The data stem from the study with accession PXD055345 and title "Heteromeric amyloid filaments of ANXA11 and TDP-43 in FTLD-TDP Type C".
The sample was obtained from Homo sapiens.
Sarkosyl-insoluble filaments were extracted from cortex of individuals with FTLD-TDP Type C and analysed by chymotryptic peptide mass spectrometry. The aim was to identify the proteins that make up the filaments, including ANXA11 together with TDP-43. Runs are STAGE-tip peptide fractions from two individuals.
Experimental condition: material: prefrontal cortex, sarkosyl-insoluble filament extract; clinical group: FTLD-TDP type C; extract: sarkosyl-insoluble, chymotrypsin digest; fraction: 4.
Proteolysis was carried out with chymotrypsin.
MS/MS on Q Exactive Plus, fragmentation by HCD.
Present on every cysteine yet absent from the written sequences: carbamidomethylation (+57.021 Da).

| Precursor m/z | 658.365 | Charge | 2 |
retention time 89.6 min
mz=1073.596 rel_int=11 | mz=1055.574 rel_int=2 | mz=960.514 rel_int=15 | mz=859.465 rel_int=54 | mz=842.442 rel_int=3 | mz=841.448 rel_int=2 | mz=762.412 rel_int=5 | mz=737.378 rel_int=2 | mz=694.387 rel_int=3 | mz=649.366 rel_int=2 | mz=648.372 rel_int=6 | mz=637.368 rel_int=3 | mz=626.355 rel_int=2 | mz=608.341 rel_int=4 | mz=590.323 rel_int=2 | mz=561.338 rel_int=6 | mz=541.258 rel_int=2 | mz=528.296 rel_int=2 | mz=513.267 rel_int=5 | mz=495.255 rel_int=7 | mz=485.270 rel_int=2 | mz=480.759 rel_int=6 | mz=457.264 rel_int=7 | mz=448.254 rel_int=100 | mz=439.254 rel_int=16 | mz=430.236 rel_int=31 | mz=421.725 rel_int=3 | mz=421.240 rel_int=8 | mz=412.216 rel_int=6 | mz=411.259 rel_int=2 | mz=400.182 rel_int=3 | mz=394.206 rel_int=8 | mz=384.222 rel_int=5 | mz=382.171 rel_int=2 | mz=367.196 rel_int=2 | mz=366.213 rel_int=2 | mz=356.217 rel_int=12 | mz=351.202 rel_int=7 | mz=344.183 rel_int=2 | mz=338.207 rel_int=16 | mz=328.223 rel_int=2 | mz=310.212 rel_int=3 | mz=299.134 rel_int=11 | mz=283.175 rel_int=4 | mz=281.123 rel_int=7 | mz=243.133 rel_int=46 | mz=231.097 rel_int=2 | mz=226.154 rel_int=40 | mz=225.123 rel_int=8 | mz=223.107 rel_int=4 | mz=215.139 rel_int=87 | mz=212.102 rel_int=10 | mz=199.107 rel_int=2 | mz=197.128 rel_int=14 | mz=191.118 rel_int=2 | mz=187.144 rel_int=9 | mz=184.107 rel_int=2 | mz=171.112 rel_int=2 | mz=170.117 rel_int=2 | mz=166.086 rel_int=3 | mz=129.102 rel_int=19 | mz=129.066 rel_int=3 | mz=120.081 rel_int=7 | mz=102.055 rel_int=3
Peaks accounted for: 166.086 y1 +F | 223.107 y2 +G | 351.202 y3 +K | 448.254 y4 +P | 561.338 y5 +I | 648.372 y6 +S | 762.412 y7 +N | 859.465 y8 +P | 430.236 y8(2+) | 960.514 y9 +T | 480.759 y9(2+) | 1073.596 y10 +L | 243.133 b2 +EI | 356.217 b3 +L | 457.264 b4 +T | 841.448 y8-H2O | 842.442 y8-NH3 | 421.725 y8-NH3(2+) | 528.296 y10-H2O(2+) | 225.123 b2-H2O | 338.207 b3-H2O | 439.254 b4-H2O | 737.378 b7-H2O | 102.055 a1 | 215.139 a2 | 328.223 a3 | 171.112 int. TP-CO | 184.107 int. PN-CO | 199.107 int. TP | 212.102 int. PN | 226.154 int. PK | 281.123 int. PNS-H2O | 283.175 int. PKG | 299.134 int. PNS | 400.182 int. TPNS | 412.216 int. PNSI | 637.368 int. PNSIPK | 120.081 immonium F
Peptide: EILTPNSIPKGF (99%)
Modifications: none; Backbone bonds with an ion: 10 of 11; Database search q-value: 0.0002; Organism: Homo sapiens; Residues whose order the peaks leave open: E1-I2